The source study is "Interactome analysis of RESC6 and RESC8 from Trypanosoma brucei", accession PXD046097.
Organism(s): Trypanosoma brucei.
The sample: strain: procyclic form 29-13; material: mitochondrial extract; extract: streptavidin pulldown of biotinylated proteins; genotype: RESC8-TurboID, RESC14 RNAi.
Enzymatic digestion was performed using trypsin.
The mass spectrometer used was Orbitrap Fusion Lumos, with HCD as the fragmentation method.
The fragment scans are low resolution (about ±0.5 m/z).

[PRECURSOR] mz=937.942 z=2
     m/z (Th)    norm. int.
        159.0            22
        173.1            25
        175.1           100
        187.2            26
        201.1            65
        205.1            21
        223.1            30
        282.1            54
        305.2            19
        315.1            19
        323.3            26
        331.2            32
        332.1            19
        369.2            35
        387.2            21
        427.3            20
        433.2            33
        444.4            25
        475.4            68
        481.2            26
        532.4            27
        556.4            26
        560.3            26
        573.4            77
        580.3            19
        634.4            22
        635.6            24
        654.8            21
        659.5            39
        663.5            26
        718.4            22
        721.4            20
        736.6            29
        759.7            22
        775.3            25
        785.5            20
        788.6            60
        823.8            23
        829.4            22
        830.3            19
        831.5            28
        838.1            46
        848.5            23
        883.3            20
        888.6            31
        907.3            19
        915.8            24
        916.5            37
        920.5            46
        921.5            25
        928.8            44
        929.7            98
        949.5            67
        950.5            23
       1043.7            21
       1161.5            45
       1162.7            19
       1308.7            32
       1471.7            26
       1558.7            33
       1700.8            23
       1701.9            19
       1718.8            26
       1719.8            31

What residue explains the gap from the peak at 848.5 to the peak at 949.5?
They sit 101.0 apart, and that matches threonine (T) (residue mass 101.0).

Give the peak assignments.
{"175.1": "y1", "331.2": "y2", "444.4": "y3", "573.4": "y4", "848.5": "y6", "949.5": "y7", "475.4": "y7^2", "663.5": "y10^2", "788.6": "y12^2", "838.1": "y13^2", "888.6": "y14^2", "201.1": "b2", "387.2": "b4", "1700.8": "b14", "427.3": "y3-17", "556.4": "y4-17", "831.5": "y6-17", "1161.5": "y9-17", "1471.7": "y11-17", "369.2": "b4-18", "532.4": "b5-18", "173.1": "a2", "928.8": "prec-18^2", "950.5": "y7 iso1", "1162.7": "y9-17 iso1", "1701.9": "b14 iso1"}

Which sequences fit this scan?
* VTVSYFNDTC[+57.0215]DELRR | 0.99

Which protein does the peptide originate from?
Paraflagellar rod component (Tb10.6k15.0140, Q389W3), residues 256 to 270.

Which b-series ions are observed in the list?
b2, b4 and b14.

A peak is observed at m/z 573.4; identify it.
Identity of m/z 573.4: y4 - the last 4 residues (ELRR), charge 1+.

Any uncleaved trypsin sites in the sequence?
1, C-terminal to R14.